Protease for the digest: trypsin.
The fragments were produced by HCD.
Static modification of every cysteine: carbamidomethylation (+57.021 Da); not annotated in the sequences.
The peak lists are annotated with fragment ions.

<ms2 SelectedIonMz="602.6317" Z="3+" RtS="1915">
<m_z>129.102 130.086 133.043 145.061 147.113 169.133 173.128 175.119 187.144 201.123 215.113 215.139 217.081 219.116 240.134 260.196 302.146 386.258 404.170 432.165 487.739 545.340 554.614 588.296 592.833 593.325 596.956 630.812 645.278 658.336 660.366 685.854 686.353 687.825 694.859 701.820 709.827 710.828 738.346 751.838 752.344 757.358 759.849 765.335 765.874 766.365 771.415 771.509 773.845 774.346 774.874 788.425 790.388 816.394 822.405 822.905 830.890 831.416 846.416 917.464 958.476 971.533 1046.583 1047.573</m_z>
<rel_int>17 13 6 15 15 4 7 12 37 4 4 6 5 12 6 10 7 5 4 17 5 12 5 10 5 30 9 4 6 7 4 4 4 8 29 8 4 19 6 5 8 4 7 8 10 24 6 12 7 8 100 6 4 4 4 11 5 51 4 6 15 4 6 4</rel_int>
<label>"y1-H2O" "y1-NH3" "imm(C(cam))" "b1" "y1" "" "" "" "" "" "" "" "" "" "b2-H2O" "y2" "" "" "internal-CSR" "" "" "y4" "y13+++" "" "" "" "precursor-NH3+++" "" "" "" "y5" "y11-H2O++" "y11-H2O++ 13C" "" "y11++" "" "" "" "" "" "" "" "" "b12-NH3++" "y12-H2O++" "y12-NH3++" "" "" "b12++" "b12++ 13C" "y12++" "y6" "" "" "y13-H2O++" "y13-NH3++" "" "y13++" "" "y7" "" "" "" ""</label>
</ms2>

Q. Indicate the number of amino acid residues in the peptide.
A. Its length is 14 residues.

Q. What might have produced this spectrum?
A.
#1 [Carbamyl]-TLCSRVEEQDREIK [high]